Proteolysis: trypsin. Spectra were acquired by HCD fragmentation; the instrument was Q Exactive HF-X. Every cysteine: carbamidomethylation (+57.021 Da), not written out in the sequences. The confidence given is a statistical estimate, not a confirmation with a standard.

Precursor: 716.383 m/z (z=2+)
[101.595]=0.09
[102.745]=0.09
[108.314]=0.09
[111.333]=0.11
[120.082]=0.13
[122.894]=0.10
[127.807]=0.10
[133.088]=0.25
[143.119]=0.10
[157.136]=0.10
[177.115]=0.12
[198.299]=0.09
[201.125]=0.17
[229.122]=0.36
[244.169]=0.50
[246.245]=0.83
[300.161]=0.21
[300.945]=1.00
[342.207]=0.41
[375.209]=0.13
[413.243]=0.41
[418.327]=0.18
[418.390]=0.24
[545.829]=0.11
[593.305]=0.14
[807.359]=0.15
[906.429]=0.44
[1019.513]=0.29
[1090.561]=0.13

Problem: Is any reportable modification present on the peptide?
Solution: The answer is no.

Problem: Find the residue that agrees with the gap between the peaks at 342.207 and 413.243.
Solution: They sit 71.036 apart, and that matches alanine (A) (residue mass 71.037).

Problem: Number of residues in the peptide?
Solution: 12 residues.

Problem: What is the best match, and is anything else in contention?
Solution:
  IDLAIVDWMMPK	high, 99%

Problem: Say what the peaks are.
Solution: 201.125: a2, 229.122: b2, 244.169: y2, 342.207: b3, 375.209: y3, 413.243: b4, 807.359: y6, 906.429: y7, 1019.513: y8, 1090.561: y9

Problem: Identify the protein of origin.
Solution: DNA-binding response regulator (CKN69_04485, A0A7Z8CZP6, Carnobacterium divergens), residues 45 to 56.